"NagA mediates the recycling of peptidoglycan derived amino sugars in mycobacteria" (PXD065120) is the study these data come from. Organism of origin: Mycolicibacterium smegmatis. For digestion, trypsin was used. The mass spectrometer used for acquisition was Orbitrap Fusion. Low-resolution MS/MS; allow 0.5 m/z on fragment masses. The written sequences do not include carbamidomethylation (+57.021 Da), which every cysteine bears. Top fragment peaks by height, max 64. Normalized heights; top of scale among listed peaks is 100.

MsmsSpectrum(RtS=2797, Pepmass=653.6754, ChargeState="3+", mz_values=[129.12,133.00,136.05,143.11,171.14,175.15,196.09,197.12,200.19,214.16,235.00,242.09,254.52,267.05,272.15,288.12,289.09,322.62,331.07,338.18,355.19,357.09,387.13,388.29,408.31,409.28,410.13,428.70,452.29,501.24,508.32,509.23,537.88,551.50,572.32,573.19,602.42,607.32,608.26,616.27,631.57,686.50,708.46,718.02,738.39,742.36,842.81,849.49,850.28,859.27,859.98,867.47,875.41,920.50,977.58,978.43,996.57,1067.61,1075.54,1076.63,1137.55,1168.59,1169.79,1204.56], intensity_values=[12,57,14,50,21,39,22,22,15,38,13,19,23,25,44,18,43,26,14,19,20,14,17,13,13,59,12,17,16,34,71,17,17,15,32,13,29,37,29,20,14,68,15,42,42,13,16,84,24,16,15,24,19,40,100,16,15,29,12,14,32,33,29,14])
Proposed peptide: QLLAVHETAEEMVVHPR
Assignment confidence: 99%
Precursor error: -0.0 ppm
Matched intensity: 42%
Residues the ladder does not order: Q1-L2, A4-V5, H6-E7
Marked peaks: [(175.15, "y1"), (272.15, "y2"), (409.28, "y3"), (508.32, "y4"), (607.32, "y5"), (738.39, "y6"), (867.47, "y7"), (996.57, "y8"), (1067.61, "y9"), (1168.59, "y10"), (718.02, "y12²⁺"), (242.09, "b2"), (355.19, "b3"), (849.49, "y7-H2O"), (338.18, "b3-NH3"), (408.31, "b4-H2O"), (1075.54, "b10-NH3"), (537.88, "b10-H2O²⁺"), (1204.56, "b11-NH3"), (602.42, "b11-H2O²⁺"), (214.16, "a2"), (410.13, "y3 13C"), (509.23, "y4 13C")]